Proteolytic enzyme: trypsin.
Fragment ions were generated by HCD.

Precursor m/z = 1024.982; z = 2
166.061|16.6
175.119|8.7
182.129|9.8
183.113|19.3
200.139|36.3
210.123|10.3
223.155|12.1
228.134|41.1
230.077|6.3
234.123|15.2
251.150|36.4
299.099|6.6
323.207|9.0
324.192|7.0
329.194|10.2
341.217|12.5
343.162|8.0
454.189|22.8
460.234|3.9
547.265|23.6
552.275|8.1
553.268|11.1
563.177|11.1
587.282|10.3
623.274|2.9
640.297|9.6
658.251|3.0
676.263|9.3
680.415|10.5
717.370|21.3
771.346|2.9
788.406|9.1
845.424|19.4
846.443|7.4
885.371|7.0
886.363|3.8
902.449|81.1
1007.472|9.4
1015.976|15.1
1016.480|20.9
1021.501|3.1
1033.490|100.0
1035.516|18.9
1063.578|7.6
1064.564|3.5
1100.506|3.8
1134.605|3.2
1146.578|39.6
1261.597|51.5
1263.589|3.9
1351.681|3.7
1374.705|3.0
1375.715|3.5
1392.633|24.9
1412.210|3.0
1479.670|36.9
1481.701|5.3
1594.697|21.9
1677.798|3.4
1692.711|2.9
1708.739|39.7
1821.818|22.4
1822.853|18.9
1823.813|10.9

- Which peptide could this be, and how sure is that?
  QVINDSMDIMGGAGISMGPR
Assignment confidence: confident, 99%

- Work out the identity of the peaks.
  [(1033.490, "y11+"), (902.449, "y10+"), (1261.597, "y13+"), (228.134, "b2+"), (1708.739, "y17+"), (1146.578, "y12+"), (1479.670, "y15+"), (200.139, "a2+"), (1392.633, "y14+"), (547.265, "y5+"), (1821.818, "y18+"), (1594.697, "y16+"), (717.370, "y7+"), (1016.480, "b9+"), (845.424, "y9+"), (1015.976, "precursor-H2O++"), (341.217, "b3+"), (210.123, "b2-H2O+"), (329.194, "y3+"), (640.297, "b6-NH3+"), (788.406, "y8+"), (323.207, "b3-H2O+"), (175.119, "y1+"), (552.275, "b5-H2O+"), (343.162, "IND internal"), (885.371, "b8-H2O+"), (324.192, "b3-NH3+"), (230.077, "ND internal"), (460.234, "y4+"), (886.363, "b8-NH3+")]